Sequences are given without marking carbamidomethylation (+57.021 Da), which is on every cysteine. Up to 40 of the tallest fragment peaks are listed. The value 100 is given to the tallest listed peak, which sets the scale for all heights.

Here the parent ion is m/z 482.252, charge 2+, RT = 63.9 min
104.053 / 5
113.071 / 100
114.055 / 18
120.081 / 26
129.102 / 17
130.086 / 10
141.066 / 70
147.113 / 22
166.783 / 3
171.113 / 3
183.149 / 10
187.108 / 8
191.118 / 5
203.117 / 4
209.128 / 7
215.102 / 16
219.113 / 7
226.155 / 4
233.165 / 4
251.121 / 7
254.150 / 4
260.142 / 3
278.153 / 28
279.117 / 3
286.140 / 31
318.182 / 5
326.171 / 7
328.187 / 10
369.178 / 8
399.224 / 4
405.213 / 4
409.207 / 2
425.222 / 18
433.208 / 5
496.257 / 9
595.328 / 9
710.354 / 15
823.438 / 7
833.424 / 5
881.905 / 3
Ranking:
1) (carb)-PLDVAFMK (firm, 99%)
Cleavages seen: 7 of 7 | Observed mass: 962.489 Da | Order not fixed by the main ion series: none
Interpreted peaks: 113.07 a1; 141.07 b1; 286.14 internal-DVA; 278.15 y2; 120.08 F immonium; 147.11 y1; 425.22 y3; 129.10 y1-H2O; 215.10 internal-DV; 710.35 y6; 130.09 y1-NH3; 328.19 internal-LDV; 496.26 y4; 595.33 y5; 187.11 internal-DV-CO; 369.18 b3; 823.44 y7; 219.11 internal-AF; 251.12 internal-FM-CO; 191.12 internal-AF-CO; 318.18 internal-VAF; 433.21 internal-DVAF; 104.05 M immonium; 399.22 internal-LDVA; 226.16 a2; 254.15 b2; 260.14 y2-H2O; 279.12 internal-FM; 171.11 internal-VA

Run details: Derived from Homo sapiens. Sample details: clinical group: histologically normal; time: adult; material: CD4+ T cells; extract: basic reversed-phase peptide fractionation; method: basic reversed-phase fractionation, LTQ Orbitrap Velos; fraction: 17. Proteolysis was carried out with trypsin. The spectra were recorded with HCD fragmentation.